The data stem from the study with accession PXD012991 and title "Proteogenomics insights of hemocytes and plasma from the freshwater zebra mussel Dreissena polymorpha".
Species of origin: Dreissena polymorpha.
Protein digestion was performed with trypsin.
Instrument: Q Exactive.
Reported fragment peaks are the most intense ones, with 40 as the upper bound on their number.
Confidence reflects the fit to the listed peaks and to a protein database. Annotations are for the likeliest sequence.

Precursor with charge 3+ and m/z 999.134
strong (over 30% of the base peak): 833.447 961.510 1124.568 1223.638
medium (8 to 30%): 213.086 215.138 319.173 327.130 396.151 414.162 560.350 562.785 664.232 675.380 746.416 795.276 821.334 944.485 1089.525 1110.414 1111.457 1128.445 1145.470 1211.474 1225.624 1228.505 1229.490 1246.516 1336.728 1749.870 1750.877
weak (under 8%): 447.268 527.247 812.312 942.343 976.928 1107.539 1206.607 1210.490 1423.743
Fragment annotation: {"213.086": "PD internal", "319.173": "y3", "327.130": "PDN internal", "414.162": "PDNS internal", "447.268": "y4", "527.247": "PDNSL internal", "560.350": "y5", "562.785": "y10²⁺", "664.232": "b7-NH3", "675.380": "y6", "746.416": "y7", "795.276": "b8-NH3", "821.334": "b16-H2O²⁺", "833.447": "y8", "942.343": "b9-NH3", "944.485": "y9-NH3", "961.510": "y9", "1107.539": "y10-NH3", "1124.568": "y10", "1128.445": "b11-NH3", "1145.470": "b11", "1206.607": "y11-NH3", "1223.638": "y11", "1228.505": "b12-H2O", "1229.490": "b12-NH3", "1246.516": "b12", "1336.728": "y12", "1423.743": "y13", "1749.870": "y16", "1750.877": "y16 iso1"}
Top candidate: QDGGGEHMFSVTPDNSLVYQSADLKGSR
ID confidence: 99%
Modifications: none
Chemical formula: C126H195N37O46S
Intensity explained: 83%
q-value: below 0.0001
Measured neutral mass: 2994.380 Da